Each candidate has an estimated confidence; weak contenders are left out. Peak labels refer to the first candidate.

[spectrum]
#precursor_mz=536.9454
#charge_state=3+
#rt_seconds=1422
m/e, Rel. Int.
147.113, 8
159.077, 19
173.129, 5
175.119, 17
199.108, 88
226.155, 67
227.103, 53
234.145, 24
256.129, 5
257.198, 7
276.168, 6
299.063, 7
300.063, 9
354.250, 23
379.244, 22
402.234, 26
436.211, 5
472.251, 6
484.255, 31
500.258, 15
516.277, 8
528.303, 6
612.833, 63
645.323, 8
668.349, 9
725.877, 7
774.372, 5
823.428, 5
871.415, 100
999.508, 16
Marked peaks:
y(1): 147.11
y(2): 234.15
y(4): 402.23
y(5): 516.28
y(6): 645.32
y(8): 871.42
y(8)^2: 436.21
y(9): 999.51
y(9)^2: 500.26
y(11)^2: 612.83
y(13)^2: 725.88
y(13)^3: 484.26
b(2): 159.08
b(3): 256.13
y(12)-18^2: 668.35
int PE-28: 199.11
int PK: 226.16
int PE: 227.10
int KK: 257.20
int PKK: 354.25
Peptide candidates: {"SAPEPKKPEENPASK": "99%"}
Calculated monoisotopic mass: 1607.8155 Da; Precursor mass error: -0.7 ppm; Bond coverage: 10 of 14; Organism: Equus caballus; Observed mass: 1607.814 Da; Order taken from the database: S1-A2, P5-K6, P8-E9, P12-A13

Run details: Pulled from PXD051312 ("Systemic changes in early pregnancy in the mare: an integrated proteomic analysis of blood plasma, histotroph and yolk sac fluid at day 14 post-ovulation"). Biological source: Equus caballus. The protease here was trypsin. MS/MS fragmentation: HCD.